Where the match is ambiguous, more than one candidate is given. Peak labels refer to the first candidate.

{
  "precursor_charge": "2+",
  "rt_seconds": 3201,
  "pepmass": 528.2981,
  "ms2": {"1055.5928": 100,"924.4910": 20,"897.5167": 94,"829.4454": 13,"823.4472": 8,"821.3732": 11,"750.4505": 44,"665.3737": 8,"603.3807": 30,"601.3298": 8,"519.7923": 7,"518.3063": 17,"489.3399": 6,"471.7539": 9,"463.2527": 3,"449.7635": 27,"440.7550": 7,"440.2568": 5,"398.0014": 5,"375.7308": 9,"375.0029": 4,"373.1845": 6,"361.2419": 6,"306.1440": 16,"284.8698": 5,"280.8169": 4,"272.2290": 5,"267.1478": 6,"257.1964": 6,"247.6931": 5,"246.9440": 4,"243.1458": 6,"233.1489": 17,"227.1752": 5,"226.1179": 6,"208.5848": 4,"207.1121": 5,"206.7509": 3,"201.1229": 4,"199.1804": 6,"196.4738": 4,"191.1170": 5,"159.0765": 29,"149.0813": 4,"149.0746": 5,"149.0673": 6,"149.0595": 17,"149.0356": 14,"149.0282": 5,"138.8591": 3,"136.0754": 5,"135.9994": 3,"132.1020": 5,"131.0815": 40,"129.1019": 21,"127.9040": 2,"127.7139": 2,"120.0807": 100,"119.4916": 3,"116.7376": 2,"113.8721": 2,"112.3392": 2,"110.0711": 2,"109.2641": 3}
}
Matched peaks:
132.1020	y1
233.1489	y2
361.2419	y3
489.3399	y4
603.3807	y5
750.4505	y6
375.7308	y6 2+
897.5167	y7
159.0765	b2
306.1440	b3
823.4472	b7
924.4910	b8
440.2568	y7-H2O 2+
440.7550	y7-NH3 2+
131.0815	a2
1055.5928	prec
243.1458	NK internal
257.1964	KK internal
518.3063	FNKK internal
120.0807	F immonium
Suggested sequence: SAFFNKKTL
ID confidence: 99%
Other possibilities: n/a
Formula: C50H78N12O13
Mass error: +0.5 ppm
Explained intensity: 67%
Backbone bonds with an ion: 7 of 8
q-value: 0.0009
Protein match: Zinc finger protein 175 (ZNF175, Q9Y473)
Residues: 159-167
Species: Homo sapiens
Residues whose order the peaks leave open: S1-A2

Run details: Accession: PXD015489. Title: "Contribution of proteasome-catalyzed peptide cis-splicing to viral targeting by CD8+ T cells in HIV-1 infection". The sample analysed here came from Homo sapiens. The study asks whether proteasome-catalyzed peptide cis-splicing generates HLA class I-bound HIV-1 epitopes on infected cells. HLA-I peptides were immunoprecipitated from HIV-1-infected and uninfected human cell lines (C8166 T cells and CD4.221 single HLA allele transfectants) and sequenced de novo by LC-MS/MS to find spliced viral peptides. Cells lysed, HLA-I complexes immunoprecipitated with W6/32, peptides acid-eluted, RP-HPLC fractionated (odd/even pools without beta2-microglobulin), label-free LC-MS/MS on Orbitrap Fusion Lumos with de novo sequencing. The sample: strain: CD4.221 HLA-C*03:03 transfectant; material: B cell line cells; treatment: HIV-1 NL4-3 infection; extract: HLA class I-bound peptides (W6/32 immunoprecipitation). Data were acquired on peptides that had not been treated with a protease. Spectra from Orbitrap Fusion Lumos.